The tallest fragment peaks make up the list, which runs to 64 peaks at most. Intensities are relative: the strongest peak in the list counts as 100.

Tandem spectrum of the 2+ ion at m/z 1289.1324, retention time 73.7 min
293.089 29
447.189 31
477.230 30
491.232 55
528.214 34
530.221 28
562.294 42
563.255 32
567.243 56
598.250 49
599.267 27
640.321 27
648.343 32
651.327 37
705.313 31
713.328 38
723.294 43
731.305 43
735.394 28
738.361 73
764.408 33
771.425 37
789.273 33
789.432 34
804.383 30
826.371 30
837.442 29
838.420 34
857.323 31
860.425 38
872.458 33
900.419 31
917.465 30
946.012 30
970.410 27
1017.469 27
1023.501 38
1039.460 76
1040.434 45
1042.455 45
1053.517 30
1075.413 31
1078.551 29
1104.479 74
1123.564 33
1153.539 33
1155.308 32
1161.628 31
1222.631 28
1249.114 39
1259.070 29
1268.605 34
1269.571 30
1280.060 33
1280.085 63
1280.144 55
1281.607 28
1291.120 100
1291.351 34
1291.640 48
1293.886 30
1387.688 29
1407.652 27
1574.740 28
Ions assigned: [(738.36, "y6+"), (837.44, "y7+"), (1123.56, "y10+"), (1387.69, "y12+"), (789.43, "b8+"), (771.43, "b8-H2O+"), (872.46, "b9-H2O+"), (1280.14, "precursor-H2O++")]
Leading candidate: TLSSSSLLTNADYTTGQVFDLSEK
Conf.: 60%

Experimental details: Material from Homo sapiens was analysed. Conditions of this sample: material: esophagogastric junction tissue. Proteins were digested with trypsin. Source instrument: autoflex.